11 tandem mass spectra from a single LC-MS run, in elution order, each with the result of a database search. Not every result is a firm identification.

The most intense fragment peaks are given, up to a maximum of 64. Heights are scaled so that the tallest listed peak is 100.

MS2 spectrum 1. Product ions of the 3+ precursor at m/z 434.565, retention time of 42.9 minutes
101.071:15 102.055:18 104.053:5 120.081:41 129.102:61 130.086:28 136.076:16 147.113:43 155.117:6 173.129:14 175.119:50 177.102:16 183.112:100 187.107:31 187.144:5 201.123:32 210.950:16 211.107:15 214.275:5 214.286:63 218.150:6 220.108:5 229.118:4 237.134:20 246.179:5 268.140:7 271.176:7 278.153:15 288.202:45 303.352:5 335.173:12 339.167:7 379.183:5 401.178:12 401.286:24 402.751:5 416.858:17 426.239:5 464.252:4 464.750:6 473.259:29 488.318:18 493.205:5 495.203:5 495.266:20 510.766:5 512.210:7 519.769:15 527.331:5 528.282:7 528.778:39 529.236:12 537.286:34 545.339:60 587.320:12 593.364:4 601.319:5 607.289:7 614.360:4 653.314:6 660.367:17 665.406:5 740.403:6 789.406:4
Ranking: unassigned

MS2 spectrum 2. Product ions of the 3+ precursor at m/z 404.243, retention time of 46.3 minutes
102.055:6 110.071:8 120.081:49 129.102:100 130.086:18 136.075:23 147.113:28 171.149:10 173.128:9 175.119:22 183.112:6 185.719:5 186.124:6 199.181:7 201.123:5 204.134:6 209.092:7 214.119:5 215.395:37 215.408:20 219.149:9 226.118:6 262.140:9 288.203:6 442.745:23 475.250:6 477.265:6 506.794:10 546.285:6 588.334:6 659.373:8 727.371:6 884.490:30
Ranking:
#1 VVKPQAINVDK (prob. 0.99)
Peak assignments: 147.113: y1, 262.140: y2, 475.250: y4, 588.334: y5, 659.373: y6, 884.490: y8, 442.745: y8 2+, 506.794: y9 2+, 129.102: y1-H2O, 130.086: y1-NH3, 204.134: b4-NH3 2+, 171.149: a2

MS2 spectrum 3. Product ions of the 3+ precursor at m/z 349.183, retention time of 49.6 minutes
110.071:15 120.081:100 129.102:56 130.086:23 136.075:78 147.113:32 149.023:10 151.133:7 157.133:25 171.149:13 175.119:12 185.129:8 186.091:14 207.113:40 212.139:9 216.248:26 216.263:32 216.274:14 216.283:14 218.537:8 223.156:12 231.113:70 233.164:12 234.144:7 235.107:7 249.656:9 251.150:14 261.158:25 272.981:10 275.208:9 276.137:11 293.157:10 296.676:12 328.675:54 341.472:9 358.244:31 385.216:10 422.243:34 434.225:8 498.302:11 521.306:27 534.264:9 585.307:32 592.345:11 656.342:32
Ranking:
#1 EFLAYM(+15.99)KK (prob. 0.90)
Peak assignments: 147.113: y1, 275.208: y2, 422.243: y3, 585.307: y4, 293.157: y4 2+, 656.342: y5, 328.675: y5 2+, 385.216: y6 2+, 129.102: y1-H2O, 130.086: y1-NH3, 358.244: y3-CH4SO, 521.306: y4-CH4SO, 261.158: y4-CH4SO 2+, 592.345: y5-CH4SO, 296.676: y5-CH4SO 2+, 157.133: internal LA-CO, 185.129: internal LA, 207.113: internal AY-CO, 235.107: internal AY, 276.137: internal M(+15.99)K, 120.081: imm(F), 136.075: imm(Y)

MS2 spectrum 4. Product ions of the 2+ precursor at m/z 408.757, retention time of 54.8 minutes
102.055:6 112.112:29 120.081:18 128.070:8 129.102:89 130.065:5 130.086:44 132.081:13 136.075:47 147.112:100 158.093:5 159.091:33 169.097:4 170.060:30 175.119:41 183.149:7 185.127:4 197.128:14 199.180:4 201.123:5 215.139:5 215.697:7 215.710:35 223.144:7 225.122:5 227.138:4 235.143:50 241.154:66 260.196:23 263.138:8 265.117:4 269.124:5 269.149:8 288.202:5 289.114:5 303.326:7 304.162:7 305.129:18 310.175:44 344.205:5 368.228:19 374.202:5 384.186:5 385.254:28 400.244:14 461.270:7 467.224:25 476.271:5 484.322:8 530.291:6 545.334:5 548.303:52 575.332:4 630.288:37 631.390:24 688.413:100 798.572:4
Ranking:
#1 KGFVPLR (prob. 0.98)
Peak assignments: 175.119: y1, 288.202: y2, 385.254: y3, 484.322: y4, 631.390: y5, 688.413: y6, 158.093: y1-NH3, 368.228: y3-NH3, 169.097: b2-NH3, 400.244: precursor-NH3 2+, 304.162: internal GFV, 120.081: imm(F)

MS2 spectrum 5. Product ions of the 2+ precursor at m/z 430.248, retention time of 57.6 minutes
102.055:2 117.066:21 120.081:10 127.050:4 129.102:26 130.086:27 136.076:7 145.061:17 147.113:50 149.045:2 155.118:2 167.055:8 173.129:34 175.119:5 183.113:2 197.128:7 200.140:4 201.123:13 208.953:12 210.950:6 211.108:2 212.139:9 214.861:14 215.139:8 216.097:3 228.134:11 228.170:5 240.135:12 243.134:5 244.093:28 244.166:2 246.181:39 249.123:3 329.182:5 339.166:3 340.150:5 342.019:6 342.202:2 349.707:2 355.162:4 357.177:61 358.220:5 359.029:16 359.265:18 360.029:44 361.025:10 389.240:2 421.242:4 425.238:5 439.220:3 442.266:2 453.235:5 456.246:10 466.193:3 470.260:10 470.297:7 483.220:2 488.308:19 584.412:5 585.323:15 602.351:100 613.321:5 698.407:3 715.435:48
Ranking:
#1 GSLNEIVK (prob. 0.99)
Peak assignments: 147.113: y1, 246.181: y2, 359.265: y3, 488.308: y4, 602.351: y5, 715.435: y6, 358.220: y6 2+, 145.061: b2, 129.102: y1-H2O, 130.086: y1-NH3, 228.170: y2-H2O, 470.297: y4-H2O, 585.323: y5-NH3, 698.407: y6-NH3, 349.707: y6-NH3 2+, 127.050: b2-H2O, 240.135: b3-H2O, 355.162: b4-NH3, 483.220: b5-H2O, 117.066: a2, 421.242: precursor-H2O 2+, 173.129: internal SL-CO, 183.113: internal SL-H2O, 200.140: internal LN-CO, 201.123: internal SL, 215.139: internal EI-CO, 216.097: internal NE-CO, 228.134: internal LN, 243.134: internal EI, 244.093: internal NE, 339.166: internal LNE-H2O, 342.202: internal EIV, 357.177: internal LNE, 456.246: internal NEIV, 470.260: internal LNEI, 102.055: imm(E)

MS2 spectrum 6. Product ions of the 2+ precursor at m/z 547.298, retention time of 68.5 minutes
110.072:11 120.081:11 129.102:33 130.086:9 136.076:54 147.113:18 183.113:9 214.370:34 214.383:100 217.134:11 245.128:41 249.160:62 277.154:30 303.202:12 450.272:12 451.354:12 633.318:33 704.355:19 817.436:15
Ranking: no reliable match

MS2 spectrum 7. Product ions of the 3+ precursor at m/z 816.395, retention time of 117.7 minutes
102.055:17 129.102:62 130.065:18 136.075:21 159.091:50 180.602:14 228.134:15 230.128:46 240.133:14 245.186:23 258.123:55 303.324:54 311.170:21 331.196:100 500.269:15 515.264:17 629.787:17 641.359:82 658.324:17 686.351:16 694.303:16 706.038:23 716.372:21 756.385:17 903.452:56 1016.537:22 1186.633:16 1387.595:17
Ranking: unassigned

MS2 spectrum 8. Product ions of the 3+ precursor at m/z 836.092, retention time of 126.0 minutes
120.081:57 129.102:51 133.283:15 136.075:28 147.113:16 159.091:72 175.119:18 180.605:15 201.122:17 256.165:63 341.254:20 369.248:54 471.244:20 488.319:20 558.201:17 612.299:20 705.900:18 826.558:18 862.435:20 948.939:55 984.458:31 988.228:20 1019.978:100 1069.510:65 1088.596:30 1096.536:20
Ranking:
#1 VGVLVAAAC(+57.02)DSEKTC(+57.02)EAIKDTLR (prob. 0.90)
Peak assignments: 175.119: y1, 948.939: y16 2+, 984.458: y17 2+, 1019.978: y18 2+, 1069.510: y19 2+, 256.165: b3, 369.248: b4, 129.102: a2, 341.254: a4

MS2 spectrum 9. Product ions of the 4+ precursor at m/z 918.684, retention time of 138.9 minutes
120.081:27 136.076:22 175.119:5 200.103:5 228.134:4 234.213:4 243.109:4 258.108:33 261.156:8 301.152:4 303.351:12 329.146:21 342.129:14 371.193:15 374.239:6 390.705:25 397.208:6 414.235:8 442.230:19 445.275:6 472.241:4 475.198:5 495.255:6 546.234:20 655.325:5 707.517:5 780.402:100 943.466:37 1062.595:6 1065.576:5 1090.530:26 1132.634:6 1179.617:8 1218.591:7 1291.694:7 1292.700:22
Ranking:
#1 TGEIAPEDAVISTDVGQHQM(+15.99)WTAQFYPFTYPR (prob. 0.60)
Peak assignments: 175.119: y1, 780.402: y6, 390.705: y6 2+, 943.466: y7, 1090.530: y8, 1218.591: y9, 472.241: b5, 200.103: internal AQ, 301.152: internal TAQ, 342.129: internal PED, 371.193: internal GEIA, 120.081: imm(F), 136.076: imm(Y)

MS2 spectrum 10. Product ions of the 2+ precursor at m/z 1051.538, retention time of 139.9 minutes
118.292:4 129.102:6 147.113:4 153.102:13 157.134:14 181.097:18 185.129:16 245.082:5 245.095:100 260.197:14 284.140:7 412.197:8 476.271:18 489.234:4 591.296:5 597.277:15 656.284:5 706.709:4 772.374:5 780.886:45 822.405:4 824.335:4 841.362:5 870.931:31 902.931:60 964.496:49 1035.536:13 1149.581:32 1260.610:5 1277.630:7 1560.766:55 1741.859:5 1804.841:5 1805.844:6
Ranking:
#1 ALIPM(+15.99)PWQNAPYLDSELK (prob. 0.99)
Peak assignments: 147.113: y1, 260.197: y2, 476.271: y4, 591.296: y5, 964.496: y8, 1035.536: y9, 1149.581: y10, 1277.630: y11, 1560.766: y13, 780.886: y13 2+, 1804.841: y15, 902.931: y15 2+, 185.129: b2, 129.102: y1-H2O, 1260.610: y11-NH3, 772.374: y13-NH3 2+, 870.931: y15-CH4SO 2+, 157.134: a2, 245.095: internal PM(+15.99), 284.140: internal PW, 412.197: internal PWQ, 489.234: internal PYLD, 597.277: internal PWQNA, 656.284: internal PM(+15.99)PWQ, 1805.844: y15 iso1

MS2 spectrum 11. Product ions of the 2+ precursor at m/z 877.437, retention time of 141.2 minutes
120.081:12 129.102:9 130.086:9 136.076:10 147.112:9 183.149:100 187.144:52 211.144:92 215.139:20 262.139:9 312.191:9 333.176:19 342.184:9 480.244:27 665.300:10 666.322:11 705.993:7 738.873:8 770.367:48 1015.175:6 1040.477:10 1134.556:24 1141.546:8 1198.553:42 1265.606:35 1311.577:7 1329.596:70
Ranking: no peptide assigned

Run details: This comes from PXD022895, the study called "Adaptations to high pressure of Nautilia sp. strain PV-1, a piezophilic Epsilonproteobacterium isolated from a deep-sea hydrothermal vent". Species of origin: Nautilia sp. PV-1. The sample: strain: PV-1; material: cells; genome: NZ_CP026530. The protein sample was treated with trypsin for digestion. Note that the instrument was Q Exactive HF.